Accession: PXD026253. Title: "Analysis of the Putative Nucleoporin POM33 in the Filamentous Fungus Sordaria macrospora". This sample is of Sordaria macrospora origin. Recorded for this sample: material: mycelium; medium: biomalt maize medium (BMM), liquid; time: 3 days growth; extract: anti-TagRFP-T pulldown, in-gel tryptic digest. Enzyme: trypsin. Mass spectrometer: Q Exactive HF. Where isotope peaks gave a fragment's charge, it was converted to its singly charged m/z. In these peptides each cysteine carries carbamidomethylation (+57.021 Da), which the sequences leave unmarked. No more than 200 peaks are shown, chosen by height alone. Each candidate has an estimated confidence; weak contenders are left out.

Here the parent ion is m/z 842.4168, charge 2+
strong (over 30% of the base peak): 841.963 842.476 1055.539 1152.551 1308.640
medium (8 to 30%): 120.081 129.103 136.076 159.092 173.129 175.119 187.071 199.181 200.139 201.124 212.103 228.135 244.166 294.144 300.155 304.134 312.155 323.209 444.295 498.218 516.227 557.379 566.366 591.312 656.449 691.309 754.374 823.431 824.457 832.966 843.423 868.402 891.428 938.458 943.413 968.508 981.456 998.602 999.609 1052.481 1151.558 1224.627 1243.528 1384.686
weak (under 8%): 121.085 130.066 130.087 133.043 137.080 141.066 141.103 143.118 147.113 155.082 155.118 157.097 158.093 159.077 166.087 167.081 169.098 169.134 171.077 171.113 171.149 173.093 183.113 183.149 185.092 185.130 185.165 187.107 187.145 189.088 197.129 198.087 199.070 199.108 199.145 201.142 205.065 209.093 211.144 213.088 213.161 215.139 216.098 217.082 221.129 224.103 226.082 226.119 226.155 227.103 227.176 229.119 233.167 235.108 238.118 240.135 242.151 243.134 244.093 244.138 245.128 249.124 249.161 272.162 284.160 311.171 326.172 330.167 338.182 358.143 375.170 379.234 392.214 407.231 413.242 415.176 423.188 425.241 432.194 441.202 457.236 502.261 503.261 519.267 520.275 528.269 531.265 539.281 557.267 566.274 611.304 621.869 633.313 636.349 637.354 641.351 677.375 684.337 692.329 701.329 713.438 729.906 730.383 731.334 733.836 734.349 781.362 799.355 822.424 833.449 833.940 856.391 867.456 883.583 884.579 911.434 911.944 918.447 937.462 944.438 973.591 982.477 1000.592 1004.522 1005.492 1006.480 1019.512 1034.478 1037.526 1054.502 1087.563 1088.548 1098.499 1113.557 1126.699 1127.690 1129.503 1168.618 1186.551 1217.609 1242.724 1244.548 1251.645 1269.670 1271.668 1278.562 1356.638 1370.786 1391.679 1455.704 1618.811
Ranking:
1. DAIDTLSTLYAQSSAK 90%
PTMs: none | Mass error: -10.2 ppm | Share of listed intensity explained: 21% | Bonds covered: 12 of 15 | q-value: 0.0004 | Source protein: eIF-2-alpha kinase activator GCN1 (SMACR_07644, A0A8S8ZWV6)
Assignments: 129.10: y1-H2O, 130.09: y1-NH3, 136.08: imm. Y, 137.08: imm. Y iso1, 147.11: y1, 159.08: a2, 187.07: b2, 200.14: y2-H2O, 201.12: y2-NH3, 201.14: y2-H2O iso1, 272.16: a3, 300.16: b3, 312.16: int. IDT-H2O, 330.17: int. IDT, 392.21: y4, 415.18: b4, 498.22: b5-H2O, 502.26: y5-H2O, 516.23: b5, 519.27: y10-H2O++, 520.28: y5, 528.27: y10++, 591.31: y6, 611.30: b6-H2O, 684.34: y13-NH3++, 754.37: y7, 867.46: y8, 968.51: y9, 1037.53: y10-H2O, 1055.54: y10, 1168.62: y11, 1251.65: y12-H2O, 1269.67: y12, 1384.69: y13